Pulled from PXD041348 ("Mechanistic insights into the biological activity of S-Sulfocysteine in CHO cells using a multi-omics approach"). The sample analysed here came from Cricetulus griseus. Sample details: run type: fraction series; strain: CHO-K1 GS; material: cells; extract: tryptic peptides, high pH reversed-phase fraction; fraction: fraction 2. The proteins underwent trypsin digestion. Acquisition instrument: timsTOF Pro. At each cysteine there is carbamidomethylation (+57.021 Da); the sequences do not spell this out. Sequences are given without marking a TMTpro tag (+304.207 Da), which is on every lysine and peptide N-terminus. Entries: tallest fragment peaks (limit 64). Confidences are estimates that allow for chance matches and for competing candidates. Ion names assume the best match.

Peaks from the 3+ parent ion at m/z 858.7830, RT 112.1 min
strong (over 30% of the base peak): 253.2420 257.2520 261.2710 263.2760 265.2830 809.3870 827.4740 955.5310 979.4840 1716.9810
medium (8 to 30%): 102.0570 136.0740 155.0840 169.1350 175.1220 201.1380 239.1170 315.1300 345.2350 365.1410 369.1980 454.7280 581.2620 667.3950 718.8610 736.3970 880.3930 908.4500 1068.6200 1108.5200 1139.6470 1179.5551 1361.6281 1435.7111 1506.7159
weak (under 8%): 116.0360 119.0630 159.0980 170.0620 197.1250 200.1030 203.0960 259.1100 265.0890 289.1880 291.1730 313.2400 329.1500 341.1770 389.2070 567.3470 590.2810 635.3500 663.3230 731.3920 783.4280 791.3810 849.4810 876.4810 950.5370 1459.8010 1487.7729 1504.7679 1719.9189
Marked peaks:
y1: 175.1220
y7: 827.4740
y8: 955.5310
y9: 1068.6200
y10: 1139.6470
b4: 809.3870
b5: 908.4500
b6: 979.4840
b7: 1108.5200
b8: 1179.5551
b11: 1506.7159
b4-H2O: 791.3810
Peptide: CNTEVAEAQQALQPVQQSIR (99%)
Calculated monoisotopic mass: 2573.3192 Da; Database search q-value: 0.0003; Observed mass: 2573.327 Da